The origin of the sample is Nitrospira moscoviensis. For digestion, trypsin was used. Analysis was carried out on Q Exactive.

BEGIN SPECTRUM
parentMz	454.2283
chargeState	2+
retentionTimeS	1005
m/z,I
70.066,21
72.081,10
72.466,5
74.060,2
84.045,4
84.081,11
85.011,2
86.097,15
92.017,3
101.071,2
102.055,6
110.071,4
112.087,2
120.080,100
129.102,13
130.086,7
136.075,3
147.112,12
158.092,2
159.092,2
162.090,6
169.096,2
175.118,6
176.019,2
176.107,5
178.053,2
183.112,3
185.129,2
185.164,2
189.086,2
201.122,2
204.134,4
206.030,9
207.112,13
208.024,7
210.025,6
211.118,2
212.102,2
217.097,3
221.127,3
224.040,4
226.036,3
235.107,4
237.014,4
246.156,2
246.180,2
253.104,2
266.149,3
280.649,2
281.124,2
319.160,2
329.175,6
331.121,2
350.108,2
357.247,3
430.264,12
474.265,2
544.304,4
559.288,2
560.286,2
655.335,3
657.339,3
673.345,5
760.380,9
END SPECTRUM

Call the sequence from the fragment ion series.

The precursor at m/z 454.2283, charge 2+, has a neutral mass of 906.442 Da.

y ladder as read from the C-terminus, with water plus a proton (19.018) as the base:
y1 147.112: +128.094 = K
y2 246.180: +99.068 = V
y4 430.264: +184.084 = maybe P + S; order not shown
y5 544.304: +114.040 = N
y6 673.345: +129.041 = E
y7 760.380: +87.035 = S
Taking the last y ion from MH+ leaves 147.07 = F

These singly charged ions give only part of the sequence: FSEN[184.084]VK.

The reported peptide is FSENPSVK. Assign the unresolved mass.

PS accounts for the 184.084 gap (calc. 184.085).
The peptide's calculated mass is 906.445 Da.

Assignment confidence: very strong, 99%
Annotated peaks: imm(P) (70.066); imm(V) (72.081); imm(E-18) (84.045); imm(K-17) (84.081); imm(E) (102.055); imm(F) (120.080); y1-18 (129.102); y1-17 (130.086); y1 (147.112); a2 (207.112); int(NP) (212.102); b2-18 (217.097); b2 (235.107); y2 (246.180); int(SEN) (331.121); y4 (430.264); y5 (544.304); y6-18 (655.335); y6 (673.345); y7 (760.380)